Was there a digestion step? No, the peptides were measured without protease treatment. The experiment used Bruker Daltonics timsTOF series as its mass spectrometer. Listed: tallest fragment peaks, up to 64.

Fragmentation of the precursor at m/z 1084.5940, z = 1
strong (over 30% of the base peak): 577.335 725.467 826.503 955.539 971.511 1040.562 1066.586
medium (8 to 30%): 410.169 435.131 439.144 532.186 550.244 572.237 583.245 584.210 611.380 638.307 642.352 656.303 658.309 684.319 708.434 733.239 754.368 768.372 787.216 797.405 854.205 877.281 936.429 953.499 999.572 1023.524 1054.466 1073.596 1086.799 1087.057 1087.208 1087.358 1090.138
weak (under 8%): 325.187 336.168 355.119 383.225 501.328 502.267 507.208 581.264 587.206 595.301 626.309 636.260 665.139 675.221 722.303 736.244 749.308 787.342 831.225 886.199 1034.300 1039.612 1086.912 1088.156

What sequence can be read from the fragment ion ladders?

Converting the precursor at m/z 1084.5940 (1+) to neutral mass gives 1083.587 Da.

y ladder, read from the C-terminal end, beginning with water plus a proton (19.018):
y ion 725.467: +706.449 = residues left unassigned
y ion 826.503: +101.036 = T
y ion 955.539: +129.036 = E
Remainder from the last y ion to MH+: 129.06 = E

b series, read from the N-terminus, starting from a proton (1.007):
b ion 684.319: +683.312 = residues left unassigned
b ion 797.405: +113.086 = L/I
b ion 953.499: +156.094 = R
(MH+ - H2O) less the final b ion: 113.08 = L/I

Across the two ladders, b 684.319 to the complement of y 725.467: 324.18 = residues left unassigned

Partial sequence: EET{324.18}LRL. L is written for L/I.

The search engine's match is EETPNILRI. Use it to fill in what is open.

- PNI: calculated 324.180, observed 324.18
Its calculated mass is 1083.592 Da, and the precursor gives 1083.587.

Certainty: very high
Fragment annotation:
- 725.467: y6
- 826.503: y7
- 955.539: y8
- 684.319: b6
- 797.405: b7
- 953.499: b8
- 611.380: y5-NH3
- 708.434: y6-NH3
- 1066.586: parent-H2O
- 325.187: int. PNI